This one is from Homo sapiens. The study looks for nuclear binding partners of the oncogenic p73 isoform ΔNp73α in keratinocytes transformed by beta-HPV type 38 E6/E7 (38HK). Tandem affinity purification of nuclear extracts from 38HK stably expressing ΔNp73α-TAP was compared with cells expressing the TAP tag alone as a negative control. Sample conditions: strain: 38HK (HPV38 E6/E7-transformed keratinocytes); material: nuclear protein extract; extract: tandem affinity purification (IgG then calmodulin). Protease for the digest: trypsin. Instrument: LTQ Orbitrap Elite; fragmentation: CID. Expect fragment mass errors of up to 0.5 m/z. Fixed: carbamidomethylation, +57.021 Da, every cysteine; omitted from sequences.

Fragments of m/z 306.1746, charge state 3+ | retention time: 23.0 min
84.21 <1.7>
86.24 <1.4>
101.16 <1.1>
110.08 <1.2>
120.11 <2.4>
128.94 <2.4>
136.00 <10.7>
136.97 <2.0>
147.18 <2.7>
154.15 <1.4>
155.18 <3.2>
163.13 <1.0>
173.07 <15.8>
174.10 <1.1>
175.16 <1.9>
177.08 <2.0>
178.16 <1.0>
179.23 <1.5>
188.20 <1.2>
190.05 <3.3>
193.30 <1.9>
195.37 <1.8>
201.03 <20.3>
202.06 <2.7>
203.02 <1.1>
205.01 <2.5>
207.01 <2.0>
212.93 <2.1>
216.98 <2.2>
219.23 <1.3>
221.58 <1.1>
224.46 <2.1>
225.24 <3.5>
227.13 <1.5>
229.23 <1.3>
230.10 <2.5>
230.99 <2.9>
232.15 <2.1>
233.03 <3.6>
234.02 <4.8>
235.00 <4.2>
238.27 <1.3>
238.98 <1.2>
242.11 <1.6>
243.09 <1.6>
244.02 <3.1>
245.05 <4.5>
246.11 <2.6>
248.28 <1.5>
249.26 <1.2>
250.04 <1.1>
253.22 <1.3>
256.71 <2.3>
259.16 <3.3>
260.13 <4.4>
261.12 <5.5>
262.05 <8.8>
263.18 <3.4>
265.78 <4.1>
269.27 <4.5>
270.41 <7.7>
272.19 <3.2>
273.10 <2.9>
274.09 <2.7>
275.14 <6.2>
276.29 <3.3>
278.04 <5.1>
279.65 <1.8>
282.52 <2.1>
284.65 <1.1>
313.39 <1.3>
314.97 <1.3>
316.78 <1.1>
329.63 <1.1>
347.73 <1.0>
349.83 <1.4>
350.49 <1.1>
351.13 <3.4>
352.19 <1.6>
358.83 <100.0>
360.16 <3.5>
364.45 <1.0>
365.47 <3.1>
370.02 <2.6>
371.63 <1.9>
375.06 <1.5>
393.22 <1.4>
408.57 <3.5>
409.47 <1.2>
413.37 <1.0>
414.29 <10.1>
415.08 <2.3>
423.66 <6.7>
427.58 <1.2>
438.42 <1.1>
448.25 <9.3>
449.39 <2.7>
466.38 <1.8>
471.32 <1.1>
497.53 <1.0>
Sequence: SLLTTEPR
Confidence in the match: 30%
Annotation: 358.83 y6^2+, 201.03 b2, 173.07 a2, 272.19 y2